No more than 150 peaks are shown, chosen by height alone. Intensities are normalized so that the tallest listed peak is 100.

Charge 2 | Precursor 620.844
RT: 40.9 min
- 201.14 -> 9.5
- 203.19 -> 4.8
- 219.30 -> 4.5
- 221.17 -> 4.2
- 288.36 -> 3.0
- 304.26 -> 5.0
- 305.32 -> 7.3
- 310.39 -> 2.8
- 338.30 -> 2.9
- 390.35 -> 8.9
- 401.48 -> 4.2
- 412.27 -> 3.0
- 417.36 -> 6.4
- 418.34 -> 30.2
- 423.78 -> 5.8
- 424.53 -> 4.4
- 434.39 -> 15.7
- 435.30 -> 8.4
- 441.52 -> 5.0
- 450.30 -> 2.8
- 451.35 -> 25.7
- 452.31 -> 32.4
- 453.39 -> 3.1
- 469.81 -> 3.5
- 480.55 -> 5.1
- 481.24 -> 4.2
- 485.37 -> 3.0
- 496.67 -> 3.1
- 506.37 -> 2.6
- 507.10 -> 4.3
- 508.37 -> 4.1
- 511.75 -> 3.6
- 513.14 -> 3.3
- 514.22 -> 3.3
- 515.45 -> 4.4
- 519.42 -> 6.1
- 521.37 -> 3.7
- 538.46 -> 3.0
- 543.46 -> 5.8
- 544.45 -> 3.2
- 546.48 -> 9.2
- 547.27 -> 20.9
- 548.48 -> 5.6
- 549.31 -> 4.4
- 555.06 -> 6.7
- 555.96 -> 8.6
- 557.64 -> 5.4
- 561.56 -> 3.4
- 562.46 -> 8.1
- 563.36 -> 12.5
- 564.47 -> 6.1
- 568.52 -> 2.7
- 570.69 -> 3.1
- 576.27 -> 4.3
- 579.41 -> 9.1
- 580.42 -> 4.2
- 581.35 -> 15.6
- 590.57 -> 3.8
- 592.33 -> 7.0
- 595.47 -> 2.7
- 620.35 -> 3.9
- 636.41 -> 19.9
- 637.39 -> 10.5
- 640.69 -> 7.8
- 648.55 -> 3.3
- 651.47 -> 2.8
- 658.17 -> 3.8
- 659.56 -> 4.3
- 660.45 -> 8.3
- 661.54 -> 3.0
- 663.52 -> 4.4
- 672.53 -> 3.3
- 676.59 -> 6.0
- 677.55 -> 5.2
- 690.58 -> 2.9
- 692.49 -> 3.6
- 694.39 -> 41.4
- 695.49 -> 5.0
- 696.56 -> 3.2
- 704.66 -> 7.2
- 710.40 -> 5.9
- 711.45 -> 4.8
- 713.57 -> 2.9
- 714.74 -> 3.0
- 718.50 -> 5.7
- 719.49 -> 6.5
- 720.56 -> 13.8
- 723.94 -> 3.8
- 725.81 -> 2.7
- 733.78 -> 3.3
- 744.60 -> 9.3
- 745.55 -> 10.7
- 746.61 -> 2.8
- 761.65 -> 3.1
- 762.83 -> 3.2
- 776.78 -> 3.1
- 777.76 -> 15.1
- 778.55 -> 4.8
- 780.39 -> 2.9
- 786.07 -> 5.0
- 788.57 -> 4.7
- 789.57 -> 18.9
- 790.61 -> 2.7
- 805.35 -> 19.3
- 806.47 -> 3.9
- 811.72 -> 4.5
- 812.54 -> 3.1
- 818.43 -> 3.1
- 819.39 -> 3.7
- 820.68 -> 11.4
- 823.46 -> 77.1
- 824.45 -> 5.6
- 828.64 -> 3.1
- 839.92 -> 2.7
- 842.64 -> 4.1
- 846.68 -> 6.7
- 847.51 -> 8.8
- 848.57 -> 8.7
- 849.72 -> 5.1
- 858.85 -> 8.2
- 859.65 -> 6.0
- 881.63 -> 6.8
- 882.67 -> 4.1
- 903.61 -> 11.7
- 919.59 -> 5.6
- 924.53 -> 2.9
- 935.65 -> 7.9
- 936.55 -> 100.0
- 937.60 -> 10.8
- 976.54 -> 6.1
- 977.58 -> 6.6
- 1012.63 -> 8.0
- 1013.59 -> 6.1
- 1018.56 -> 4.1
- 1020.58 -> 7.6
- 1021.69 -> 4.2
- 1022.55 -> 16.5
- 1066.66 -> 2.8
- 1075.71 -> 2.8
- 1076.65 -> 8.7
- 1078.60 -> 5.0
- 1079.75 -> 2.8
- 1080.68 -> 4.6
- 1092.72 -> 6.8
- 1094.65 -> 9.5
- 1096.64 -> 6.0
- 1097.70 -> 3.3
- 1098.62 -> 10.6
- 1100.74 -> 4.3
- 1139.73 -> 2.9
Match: (itraq8)-IELENYR
Match probability: 95%
Modifications: an iTRAQ 8-plex tag on the N-terminus | Formula: C48[13C]7H89N14[15N]O17 | Calculated monoisotopic mass: 1239.6766 Da | Matched intensity: 27% | Backbone bonds with an ion: 6 of 6 | Measured neutral mass: 1239.673 Da | Stretches of unproven order: none
Fragment ions: y2 338.30, y3 452.31, y4 581.35, y5 694.39, y6 823.46, b1 418.34, b2 547.27, b3 660.45, b4 789.57, b5 903.61, b6 1066.66, y4-H2O 563.36, a1 390.35, a2 519.42, y3 isotope 453.39, y4-H2O isotope 564.47, b3 isotope 661.54, y5 isotope 695.49, b4 isotope 790.61, y6 isotope 824.45

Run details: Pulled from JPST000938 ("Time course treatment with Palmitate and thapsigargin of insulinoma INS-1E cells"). Organism(s): Rattus rattus. Sample conditions: material: INS-1E insulinoma cells; strain: INS-1E. Proteins were digested with trypsin. Acquired on LTQ Orbitrap Velos with CID. Fragments were measured at unit resolution, so match them within 0.5 m/z.